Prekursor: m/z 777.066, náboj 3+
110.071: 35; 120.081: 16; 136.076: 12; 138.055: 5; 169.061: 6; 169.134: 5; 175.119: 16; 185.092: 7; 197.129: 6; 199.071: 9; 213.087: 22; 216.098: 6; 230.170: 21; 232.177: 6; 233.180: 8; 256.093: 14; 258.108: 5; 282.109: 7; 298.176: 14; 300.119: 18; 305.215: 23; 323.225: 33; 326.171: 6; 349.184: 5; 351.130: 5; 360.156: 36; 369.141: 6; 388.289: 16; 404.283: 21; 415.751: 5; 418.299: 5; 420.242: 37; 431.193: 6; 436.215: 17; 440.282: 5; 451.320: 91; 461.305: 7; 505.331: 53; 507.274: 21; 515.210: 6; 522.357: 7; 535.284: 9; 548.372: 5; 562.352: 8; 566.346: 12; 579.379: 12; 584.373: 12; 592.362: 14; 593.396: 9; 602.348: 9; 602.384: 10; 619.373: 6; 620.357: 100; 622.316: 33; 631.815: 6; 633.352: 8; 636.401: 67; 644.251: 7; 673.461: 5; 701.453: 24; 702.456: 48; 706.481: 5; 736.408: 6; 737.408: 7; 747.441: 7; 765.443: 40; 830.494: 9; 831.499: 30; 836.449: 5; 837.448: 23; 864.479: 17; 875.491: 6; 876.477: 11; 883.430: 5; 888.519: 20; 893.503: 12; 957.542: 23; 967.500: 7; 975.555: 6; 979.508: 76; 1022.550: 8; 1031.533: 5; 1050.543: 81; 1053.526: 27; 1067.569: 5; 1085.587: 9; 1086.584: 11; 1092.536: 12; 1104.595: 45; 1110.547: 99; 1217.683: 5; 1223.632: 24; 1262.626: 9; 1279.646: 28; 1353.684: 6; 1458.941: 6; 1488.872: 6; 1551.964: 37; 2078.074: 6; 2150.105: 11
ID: [TMTpro]-N[Deamidated]SLPFDAPDSSQEGQK[TMTpro] (confidence 0.99)
Mods: a TMTpro tag on the N-terminus, deamidation on N1 and a TMTpro tag on K16 | Intensity explained: 44% | Observed mass: 2328.176 Da | Order not fixed by the main ion series: P4-F5, P8-D9
Peak assignments: b_3 620.357 | y_1 451.320 | b_7 1050.543 | b_6 979.508 | y_3 636.401 | y_4 765.443 | b_1 420.242 | int. PFD 360.156 | y_9 1279.646 | intact tag 305.215 | b_2 507.274 | int. PDS 300.119 | b_5 864.479 | Imm-F 120.081 | int. SLP 298.176 | a_3 592.362 | y_5 893.503 | y_2 579.379 | y_5-NH3 876.477 | b_9 1262.626 | b_3-H2O 602.348 | a_7 1022.550 | y_2-NH3 562.352 | int. PDS-H2O 282.109 | int. PDSSQE 644.251 | y_5-H2O 875.491 | int. PDSSQ 515.210 | y_3-NH3 619.373 | y_9-NH3++ 631.815 | int. PFDA 431.193 | y_7 1067.569

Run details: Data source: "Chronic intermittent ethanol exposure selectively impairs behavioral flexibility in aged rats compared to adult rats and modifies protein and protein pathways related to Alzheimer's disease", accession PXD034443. Species sampled: Rattus norvegicus. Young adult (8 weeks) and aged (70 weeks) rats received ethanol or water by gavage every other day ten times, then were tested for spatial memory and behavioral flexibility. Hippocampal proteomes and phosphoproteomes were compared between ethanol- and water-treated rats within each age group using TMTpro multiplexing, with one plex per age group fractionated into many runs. Recorded for this sample: material: hippocampus; time: young adult (8 weeks old at start); tmt mix: ethanol gavage and water gavage rats; fraction: 16. Digestion enzyme: trypsin. Data acquired on Q Exactive HF.